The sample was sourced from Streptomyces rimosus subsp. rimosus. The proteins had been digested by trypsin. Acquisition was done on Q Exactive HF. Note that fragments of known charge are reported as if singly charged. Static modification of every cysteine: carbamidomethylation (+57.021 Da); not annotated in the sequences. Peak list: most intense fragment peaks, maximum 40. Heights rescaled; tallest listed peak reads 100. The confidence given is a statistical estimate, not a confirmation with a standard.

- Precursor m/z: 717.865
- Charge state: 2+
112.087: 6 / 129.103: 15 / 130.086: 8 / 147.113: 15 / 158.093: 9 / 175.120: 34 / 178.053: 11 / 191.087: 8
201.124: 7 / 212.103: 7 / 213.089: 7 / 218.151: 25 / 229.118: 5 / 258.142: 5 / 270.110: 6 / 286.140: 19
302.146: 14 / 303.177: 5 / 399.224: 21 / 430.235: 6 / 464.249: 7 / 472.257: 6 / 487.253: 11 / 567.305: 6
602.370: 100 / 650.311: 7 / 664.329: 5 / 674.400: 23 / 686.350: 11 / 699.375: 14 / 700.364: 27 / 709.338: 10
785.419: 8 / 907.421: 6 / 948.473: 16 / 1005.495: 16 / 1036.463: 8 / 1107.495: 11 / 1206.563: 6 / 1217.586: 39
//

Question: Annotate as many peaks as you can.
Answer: 147.113 -> y1 +K, 218.151 -> y2 +A, 430.235 -> y4 +PD, 487.253 -> y5 +G, 650.311 -> y6 +Y, 567.305 -> y10++, 686.350 -> b6, 785.419 -> b7 +V, 948.473 -> b8 +Y, 1005.495 -> b9 +G, 1217.586 -> b11 +PD, 129.103 -> y1-H2O, 130.086 -> y1-NH3, 201.124 -> y2-NH3, 270.110 -> GPD internal, 112.087 -> imm. R-NH3

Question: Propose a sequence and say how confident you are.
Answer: VSDRVEVYGPDAK
How sure: almost certain

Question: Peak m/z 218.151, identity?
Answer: Peak m/z 218.151 -> y2: the last 2 residues (AK), charge 1+.

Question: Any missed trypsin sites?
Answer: The sequence shows 1: after R4.

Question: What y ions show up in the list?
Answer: y1, y2, y4, y5, y6 and y10.

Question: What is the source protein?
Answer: Ferredoxin (SRIMR7_33400, A0ABY3ZCB7), residues 83 to 95.